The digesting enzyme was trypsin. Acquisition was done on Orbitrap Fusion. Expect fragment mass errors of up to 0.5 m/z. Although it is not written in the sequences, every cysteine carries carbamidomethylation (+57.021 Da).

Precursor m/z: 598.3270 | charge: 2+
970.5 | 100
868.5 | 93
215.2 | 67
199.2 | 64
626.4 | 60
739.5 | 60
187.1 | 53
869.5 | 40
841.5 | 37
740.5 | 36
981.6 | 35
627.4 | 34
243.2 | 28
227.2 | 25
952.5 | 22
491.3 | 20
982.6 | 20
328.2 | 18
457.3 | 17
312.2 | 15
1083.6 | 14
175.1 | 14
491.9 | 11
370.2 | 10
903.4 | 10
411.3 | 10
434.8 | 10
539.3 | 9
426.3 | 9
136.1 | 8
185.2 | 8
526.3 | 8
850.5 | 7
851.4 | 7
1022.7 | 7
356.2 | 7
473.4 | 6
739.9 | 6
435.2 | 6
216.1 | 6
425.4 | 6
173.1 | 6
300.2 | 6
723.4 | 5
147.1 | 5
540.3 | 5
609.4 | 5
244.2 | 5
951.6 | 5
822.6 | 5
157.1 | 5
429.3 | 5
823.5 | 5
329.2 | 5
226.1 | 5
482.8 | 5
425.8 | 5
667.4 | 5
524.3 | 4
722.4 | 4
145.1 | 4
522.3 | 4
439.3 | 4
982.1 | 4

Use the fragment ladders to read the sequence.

At charge 2+, a precursor m/z of 598.3270 gives a neutral mass of 1194.639 Da.

y series read C-terminus first; origin at water plus a proton (19.018):
y1 175.1: +156.1 = R
y2 312.2: +137.1 = H
y3 425.4: +113.2 = L/I
y4 539.3: +113.9 = N
y5 626.4: +87.1 = S
y6 739.5: +113.1 = L/I
y7 868.5: +129.0 = E
y8 981.6: +113.1 = L/I
How far from the last y ion to MH+? 214.0 = perhaps D + V, or L/I + T (order unknown)

The b ions, taken from the N-terminus, build up from a proton (1.007):
b2 215.2: +214.2 = perhaps D + V, or L/I + T (order unknown)
b3 328.2: +113.0 = L/I
b4 457.3: +129.1 = E

Sequence with mass gaps: [gap 214.2]LELSNLHR. Leu and Ile weigh the same, so both are written L.

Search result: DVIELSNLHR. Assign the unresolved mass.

214.2 Da is DV, whose residues add up to 214.095.
The whole peptide comes to 1194.636 Da, against 1194.639 measured.

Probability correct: 99%
Matched peaks:
868.5: y7+
215.2: b2+
626.4: y5+
739.5: y6+
187.1: a2+
869.5: y7+ isotope
981.6: y8+
491.3: y8++
328.2: b3+
457.3: b4+
312.2: y2+
175.1: y1+
370.2: y6++
434.8: y7++
539.3: y4+
850.5: y7-H2O+
425.4: y3+
300.2: a3+
609.4: y5-NH3+
157.1: y1-H2O+
429.3: a4+
722.4: y6-NH3+
522.3: y4-NH3+
439.3: b4-H2O+